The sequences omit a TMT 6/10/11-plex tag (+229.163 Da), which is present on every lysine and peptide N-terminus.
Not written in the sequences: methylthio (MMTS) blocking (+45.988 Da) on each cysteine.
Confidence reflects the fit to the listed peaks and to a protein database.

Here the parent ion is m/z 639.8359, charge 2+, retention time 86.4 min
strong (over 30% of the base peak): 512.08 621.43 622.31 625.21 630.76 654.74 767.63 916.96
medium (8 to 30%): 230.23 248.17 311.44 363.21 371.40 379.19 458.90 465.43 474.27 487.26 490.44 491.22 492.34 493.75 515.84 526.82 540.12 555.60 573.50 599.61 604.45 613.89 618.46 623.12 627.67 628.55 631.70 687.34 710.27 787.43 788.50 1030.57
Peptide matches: {"VLLVLCGGDD": 0.99}
Calculated mass: 1277.6562 Da; Intensity explained: 40%; Cleavages seen: 5 of 9; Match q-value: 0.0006; Protein: Annexin A4 (ANXA4, P09525); Residues: 310-319; Residues the ladder does not order: V1-L3
Explained peaks: 767.63 b(5), 630.76 p-H2O++, 654.74 b(4), 625.21 y(6), 512.08 y(5), 555.60 b(3), 1030.57 b(8), 363.21 y(4)

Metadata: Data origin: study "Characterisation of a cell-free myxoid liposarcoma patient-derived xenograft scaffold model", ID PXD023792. Material from Homo sapiens was analysed. Digestion was done with trypsin. The fragmentation method was CID, and the measurements were made on Orbitrap Fusion. Fragment masses are of low resolution, good to about 0.5 m/z.